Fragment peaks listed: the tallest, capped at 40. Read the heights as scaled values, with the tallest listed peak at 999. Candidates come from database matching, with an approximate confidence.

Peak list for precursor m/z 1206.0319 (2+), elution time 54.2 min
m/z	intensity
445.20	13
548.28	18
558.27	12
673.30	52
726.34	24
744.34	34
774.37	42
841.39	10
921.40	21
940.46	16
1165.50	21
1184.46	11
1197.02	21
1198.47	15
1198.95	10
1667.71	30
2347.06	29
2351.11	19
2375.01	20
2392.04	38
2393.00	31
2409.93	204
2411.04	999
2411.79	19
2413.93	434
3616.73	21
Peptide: SVEEIDAPVSM(+15.99)ANMM(+15.99)PETSAGGR (confidence 45%); or SVEEIDAPVSMANM(+15.99)M(+15.99)PETSAGGR (confidence 45%)
The fragments leave the site open.
From protein: Alpha-2-macroglobulin domain-containing protein (GSONMT00060331001, A0A060Z2K7) | Observed mass: 2410.049 Da
Fragment annotation for the first candidate: y6 at 548.28, b5 at 558.27, b6 at 673.30, b7 at 744.34, y8 at 774.37, b8 at 841.39, y9 at 921.40, b9 at 940.46, p-H2O++ at 1197.02, y16 at 1667.71, p at 2411.04

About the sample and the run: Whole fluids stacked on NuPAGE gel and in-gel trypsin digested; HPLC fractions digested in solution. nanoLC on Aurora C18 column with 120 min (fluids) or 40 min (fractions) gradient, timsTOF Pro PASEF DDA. Digestion enzyme: trypsin. Acquisition instrument: timsTOF Pro.